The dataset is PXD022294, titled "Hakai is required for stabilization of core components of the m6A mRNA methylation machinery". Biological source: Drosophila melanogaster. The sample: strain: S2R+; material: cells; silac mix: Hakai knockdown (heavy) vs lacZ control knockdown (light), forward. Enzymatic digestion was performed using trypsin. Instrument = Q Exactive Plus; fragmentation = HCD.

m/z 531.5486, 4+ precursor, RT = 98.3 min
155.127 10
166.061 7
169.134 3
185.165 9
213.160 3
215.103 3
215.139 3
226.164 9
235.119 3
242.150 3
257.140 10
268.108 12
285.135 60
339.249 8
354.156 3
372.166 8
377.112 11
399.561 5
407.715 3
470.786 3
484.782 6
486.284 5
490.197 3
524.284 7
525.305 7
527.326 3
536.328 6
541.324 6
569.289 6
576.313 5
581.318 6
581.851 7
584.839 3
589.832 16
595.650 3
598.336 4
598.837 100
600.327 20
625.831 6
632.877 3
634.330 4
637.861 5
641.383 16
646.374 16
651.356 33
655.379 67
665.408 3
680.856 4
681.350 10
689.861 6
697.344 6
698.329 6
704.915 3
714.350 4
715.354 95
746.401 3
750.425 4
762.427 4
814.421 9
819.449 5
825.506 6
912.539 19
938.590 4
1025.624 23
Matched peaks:
155.127: y1
226.164: y2
339.249: y3
486.284: y4
600.327: y5
715.354: y6
814.421: y7
407.715: y7 2+
285.135: b2
372.166: b3
484.782: b8 2+
541.324: b9 2+
598.837: b10 2+
399.561: b10 3+
655.379: b11 2+
704.915: b12 2+
762.427: b13 2+
819.449: b14 2+
595.650: b15 3+
536.328: y5-CH4SO
651.356: y6-CH4SO
697.344: y6-H2O
698.329: y6-NH3
750.425: y7-CH4SO
354.156: b3-H2O
589.832: b10-H2O 2+
646.374: b11-H2O 2+
257.140: a2
185.165: int. IV-CO
213.160: int. IV
215.103: int. VD
235.119: int. PH
377.112: int. DNM(ox)
490.197: int. DNM(ox)L
576.313: int. PHLLD
Top candidate: FHSLK(+8)PHLLDIVDNM(ox)LAK(+8)
Probability correct: 0.99
Lower-ranked matches: none in contention
Precursor error: +3.4 ppm; Matched intensity: 75%; Backbone bonds with an ion: 12 of 17; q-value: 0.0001; From protein: AT21416p (Past1, Q8T8W3); Species: Drosophila melanogaster